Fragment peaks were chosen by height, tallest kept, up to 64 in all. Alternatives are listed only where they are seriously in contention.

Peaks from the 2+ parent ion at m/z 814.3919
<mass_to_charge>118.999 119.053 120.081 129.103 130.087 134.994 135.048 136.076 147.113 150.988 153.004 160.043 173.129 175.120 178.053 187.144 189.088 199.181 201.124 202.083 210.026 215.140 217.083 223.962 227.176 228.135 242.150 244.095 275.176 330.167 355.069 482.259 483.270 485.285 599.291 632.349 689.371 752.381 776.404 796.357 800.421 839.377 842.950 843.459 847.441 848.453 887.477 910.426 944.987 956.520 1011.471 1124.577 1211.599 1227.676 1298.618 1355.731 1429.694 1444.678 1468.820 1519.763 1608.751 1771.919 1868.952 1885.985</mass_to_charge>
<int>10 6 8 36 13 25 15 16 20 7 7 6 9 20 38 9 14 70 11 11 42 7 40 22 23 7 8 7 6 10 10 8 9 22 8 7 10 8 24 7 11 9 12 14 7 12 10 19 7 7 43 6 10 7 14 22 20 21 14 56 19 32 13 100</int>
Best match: SELSSLTANQDFSTK (0.99)
Intensity explained: 22%
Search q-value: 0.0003
Protein match: Late endosome and vacuole interface protein 11 (ENV11, P53246)
Protein's organism: Saccharomyces cerevisiae
Residues the ladder does not order: S1-E2, N9-D11, F12-T14
Marked peaks: 147.113 is y1, 482.259 is y4, 839.377 is y7, 910.426 is y8, 1011.471 is y9, 1124.577 is y10, 1211.599 is y11, 1298.618 is y12, 217.083 is b2, 330.167 is b3, 129.103 is y1-H2O, 130.087 is y1-NH3, 189.088 is a2, 120.081 is immonium F

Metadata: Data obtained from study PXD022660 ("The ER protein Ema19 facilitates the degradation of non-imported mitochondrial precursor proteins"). The study covers Chlamydomonas reinhardtii and Saccharomyces cerevisiae. The sample: material: cell lysate; medium: full medium with 2% glucose; extract: GFP-Trap co-immunoprecipitation, on-bead tryptic digest. Proteolytic enzyme: trypsin. Measurements were performed with Q Exactive HF as the instrument. Fragments with a clear isotope pattern were recalculated as singly charged ions.